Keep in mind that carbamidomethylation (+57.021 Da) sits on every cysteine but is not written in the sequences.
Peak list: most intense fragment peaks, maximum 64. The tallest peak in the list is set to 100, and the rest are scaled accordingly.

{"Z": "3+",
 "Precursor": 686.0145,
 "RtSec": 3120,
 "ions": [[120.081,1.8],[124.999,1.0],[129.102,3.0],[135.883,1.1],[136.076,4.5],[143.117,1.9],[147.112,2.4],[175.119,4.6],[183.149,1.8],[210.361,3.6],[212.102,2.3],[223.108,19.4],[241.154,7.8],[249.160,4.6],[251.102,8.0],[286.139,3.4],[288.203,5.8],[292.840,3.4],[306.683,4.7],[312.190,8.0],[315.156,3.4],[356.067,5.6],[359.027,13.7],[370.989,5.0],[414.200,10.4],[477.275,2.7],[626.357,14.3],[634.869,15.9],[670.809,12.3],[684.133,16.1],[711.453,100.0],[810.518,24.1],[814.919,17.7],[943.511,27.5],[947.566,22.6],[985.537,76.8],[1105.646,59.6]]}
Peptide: SYIGM(+15.99)GYYGTHVPNVILR
Chance of being right: 0.90
Molecular formula: C94H142N24O26S | Matched intensity: 44% | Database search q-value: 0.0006 | Measured neutral mass: 2055.022 Da
Peaks accounted for:
- y1 +R, 175.119
- y2 +L, 288.203
- y6, 711.453
- y7 +V, 810.518
- y10 +GTH, 1105.646
- b2 +SY, 251.102
- a2, 223.108
- internal PN, 212.102
- immonium Y, 136.076

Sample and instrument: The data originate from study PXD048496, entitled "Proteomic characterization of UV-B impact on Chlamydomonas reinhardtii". Species of origin: Chlamydomonas reinhardtii. Experimental condition: material: cells, membrane-enriched pellet; treatment: control (UV-B blocked); time: 16 h; medium: High Salt Medium. Proteolysis was carried out with trypsin. The data come from Q Exactive HF.